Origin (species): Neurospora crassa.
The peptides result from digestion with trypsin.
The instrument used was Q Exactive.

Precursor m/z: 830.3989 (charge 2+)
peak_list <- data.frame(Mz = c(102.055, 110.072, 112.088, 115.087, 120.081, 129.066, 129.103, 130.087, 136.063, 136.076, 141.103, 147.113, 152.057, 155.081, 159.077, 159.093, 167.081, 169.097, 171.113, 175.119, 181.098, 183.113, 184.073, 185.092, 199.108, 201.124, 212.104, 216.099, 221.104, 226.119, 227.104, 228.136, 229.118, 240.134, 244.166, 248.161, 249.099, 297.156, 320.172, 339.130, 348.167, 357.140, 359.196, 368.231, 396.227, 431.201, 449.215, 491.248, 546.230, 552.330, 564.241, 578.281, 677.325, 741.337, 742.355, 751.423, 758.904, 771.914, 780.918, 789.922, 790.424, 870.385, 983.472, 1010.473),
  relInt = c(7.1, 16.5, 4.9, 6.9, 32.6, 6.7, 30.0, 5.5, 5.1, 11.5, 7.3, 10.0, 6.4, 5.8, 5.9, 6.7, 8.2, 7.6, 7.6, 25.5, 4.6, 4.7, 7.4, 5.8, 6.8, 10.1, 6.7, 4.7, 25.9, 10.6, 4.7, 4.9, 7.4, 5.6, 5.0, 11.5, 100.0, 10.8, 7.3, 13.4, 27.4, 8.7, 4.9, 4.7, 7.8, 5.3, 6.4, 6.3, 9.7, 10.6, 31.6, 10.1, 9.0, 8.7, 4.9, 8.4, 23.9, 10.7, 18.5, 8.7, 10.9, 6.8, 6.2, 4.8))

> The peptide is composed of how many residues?
14 residues long.

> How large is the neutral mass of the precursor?
The expression (m/z − 1.00728) × 2 evaluates to 1658.783 Da.

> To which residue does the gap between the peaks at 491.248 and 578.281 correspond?
Gap 87.033: serine (S), residue mass 87.032.

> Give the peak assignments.
249.10 [b2]; 564.24 [b5]; 129.10 [y1-18]; 348.17 [b3]; 221.10 [a2]; 110.07 [immonium H]; 136.08 [immonium Y]; 248.16 [y2]; 201.12 [internal VT]; 578.28 [y5]; 147.11 [y1]; 546.23 [b5-18]; 677.33 [b6]; 741.34 [y6]; 229.12 [internal DL]; 320.17 [a3]; 102.06 [immonium E]; 870.39 [y7]; 449.22 [b4]; 491.25 [y4]; 983.47 [y8]; 130.09 [y1-17]; 431.20 [b4-18]; 359.20 [y3-18]; 183.11 [internal VT-18]

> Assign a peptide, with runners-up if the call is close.
(pyro)-QHVTDLLEYSNETK (99%)